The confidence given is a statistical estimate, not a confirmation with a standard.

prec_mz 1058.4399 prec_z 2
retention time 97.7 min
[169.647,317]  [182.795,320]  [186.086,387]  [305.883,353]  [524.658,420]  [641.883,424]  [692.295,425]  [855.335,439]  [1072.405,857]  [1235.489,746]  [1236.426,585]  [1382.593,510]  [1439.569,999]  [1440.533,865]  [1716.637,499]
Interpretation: NALTNYGFYGC(cam)YC(cam)GWGGR
Certainty: 90%
Molecular formula: C94H126N26O27S2
Calculated mass: 2114.8727 Da
Explained intensity: 48%
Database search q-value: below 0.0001
Organism: Homo sapiens
Precursor neutral mass: 2114.865 Da
Residues whose order the peaks leave open: N1-A2, L3-T4, N5-Y6, G7-F8, G10-Y12, C13-R18
Fragment ions:
186.09  b2
692.30  y6
1072.41  y9
1235.49  y10
1439.57  y12
1716.64  y14

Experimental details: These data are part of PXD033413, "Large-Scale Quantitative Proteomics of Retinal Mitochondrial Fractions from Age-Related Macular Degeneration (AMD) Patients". Species of origin: Homo sapiens. Sample details: material: retinal pigment epithelium, organelle-enriched fraction; clinical group: early AMD (Minnesota Grading System stage 2). Peptides were produced with trypsin as the protease. MS/MS acquired on Orbitrap Fusion Lumos.